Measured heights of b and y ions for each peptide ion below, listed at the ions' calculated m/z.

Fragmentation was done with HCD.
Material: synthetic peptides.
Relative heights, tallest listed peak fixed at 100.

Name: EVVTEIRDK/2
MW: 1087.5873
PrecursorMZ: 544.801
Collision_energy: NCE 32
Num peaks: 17
147.11 7 y1
229.12 50 b2
262.14 2 y2
328.19 6 b3
330.69 1 y5^2
381.21 21 y6^2
418.24 10 y3
429.23 2 b4
430.75 31 y7^2
480.28 5 y8^2
531.32 34 y4
660.37 33 y5
761.42 100 y6
827.46 2 b7
860.48 72 y7
942.49 4 b8
959.55 9 y8

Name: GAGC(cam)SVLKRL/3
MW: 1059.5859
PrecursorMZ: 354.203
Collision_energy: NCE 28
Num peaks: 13
129.07 21 b2
132.10 3 y1
265.19 3 y4^2
288.20 8 y2
314.73 2 y5^2
358.24 15 y6^2
416.30 21 y3
438.26 22 y7^2
466.77 100 y8^2
502.29 4 y9^2
529.38 42 y4
628.45 25 y5
715.48 75 y6

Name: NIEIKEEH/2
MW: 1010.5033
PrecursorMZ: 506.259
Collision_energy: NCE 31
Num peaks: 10
156.08 46 y1
228.13 33 b2
285.12 22 y2
357.18 23 b3
392.70 20 y6^2
414.16 23 y3
449.24 22 y7^2
542.26 40 y4
655.34 41 y5
784.38 100 y6

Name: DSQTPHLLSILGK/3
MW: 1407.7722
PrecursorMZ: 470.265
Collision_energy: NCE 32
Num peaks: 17
147.11 22 y1
203.07 24 b2
204.13 70 y2
317.22 43 y3
331.12 2 b3
430.30 8 y4
432.17 2 b4
440.78 100 y8^2
489.31 73 y9^2
517.33 43 y5
539.83 19 y10^2
603.86 3 y11^2
630.42 50 y6
743.50 46 y7
880.56 17 y8
977.61 33 y9
1078.66 4 y10

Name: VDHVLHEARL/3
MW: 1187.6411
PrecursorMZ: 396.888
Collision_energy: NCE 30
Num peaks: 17
215.10 11 b2
288.20 4 y2
313.17 37 y5^2
351.19 5 b6^2
352.16 68 b3
359.24 45 y3
369.72 9 y6^2
415.71 2 b7^2
419.25 17 y7^2
451.23 13 b4
487.78 44 y8^2
488.28 100 y4
545.29 64 y9^2
564.31 7 b5
625.34 71 y5
738.43 89 y6
837.49 39 y7

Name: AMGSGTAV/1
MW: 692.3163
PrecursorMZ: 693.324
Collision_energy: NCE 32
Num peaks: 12
118.09 8 y1
189.12 80 y2
203.08 100 b2
260.11 58 b3
290.17 24 y3
347.14 46 b4
347.19 22 y4
404.16 30 b5
491.25 52 y6
505.21 66 b6
576.24 54 b7
622.29 20 y7